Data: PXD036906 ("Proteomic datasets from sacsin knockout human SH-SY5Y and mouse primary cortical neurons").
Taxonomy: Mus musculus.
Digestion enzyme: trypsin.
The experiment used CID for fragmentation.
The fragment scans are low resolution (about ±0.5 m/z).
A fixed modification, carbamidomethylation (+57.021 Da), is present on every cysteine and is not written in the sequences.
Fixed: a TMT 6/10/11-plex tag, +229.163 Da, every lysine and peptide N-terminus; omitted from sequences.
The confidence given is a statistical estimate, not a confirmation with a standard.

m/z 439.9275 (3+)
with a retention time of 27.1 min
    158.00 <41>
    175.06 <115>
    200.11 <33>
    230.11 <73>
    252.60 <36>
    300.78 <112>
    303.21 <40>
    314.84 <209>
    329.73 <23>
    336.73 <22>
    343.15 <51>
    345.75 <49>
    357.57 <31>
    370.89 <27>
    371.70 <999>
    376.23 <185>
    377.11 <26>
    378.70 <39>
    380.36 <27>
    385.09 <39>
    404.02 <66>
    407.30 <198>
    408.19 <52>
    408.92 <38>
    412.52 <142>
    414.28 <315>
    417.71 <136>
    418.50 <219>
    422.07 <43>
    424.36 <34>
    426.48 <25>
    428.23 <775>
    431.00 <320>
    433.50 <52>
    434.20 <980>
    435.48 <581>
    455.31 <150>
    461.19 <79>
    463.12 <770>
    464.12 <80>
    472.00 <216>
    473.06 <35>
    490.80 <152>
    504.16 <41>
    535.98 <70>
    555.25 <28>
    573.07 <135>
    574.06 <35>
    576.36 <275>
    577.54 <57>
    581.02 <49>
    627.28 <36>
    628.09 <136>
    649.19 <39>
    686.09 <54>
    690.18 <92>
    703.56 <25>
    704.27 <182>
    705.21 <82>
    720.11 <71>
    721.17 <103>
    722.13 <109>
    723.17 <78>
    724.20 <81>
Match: NFHNISK
Assignment confidence: 95%
Mods: only the fixed ones; Error: +0.0 ppm; Bond coverage: 5 of 6; Source protein: Guanylate cyclase soluble subunit alpha-2 (Gucy1a2, F8VQK3); Order taken from the database: N1-F2
Explained peaks: 376.23 is y1, 463.12 is y2, 576.36 is y3, 690.18 is y4, 414.28 is y5++, 628.09 is b3, 371.70 is b4++, 428.23 is b5++, 472.00 is b6++, 724.20 is b4-H2O, 377.11 is y1 isotope, 464.12 is y2 isotope, 577.54 is y3 isotope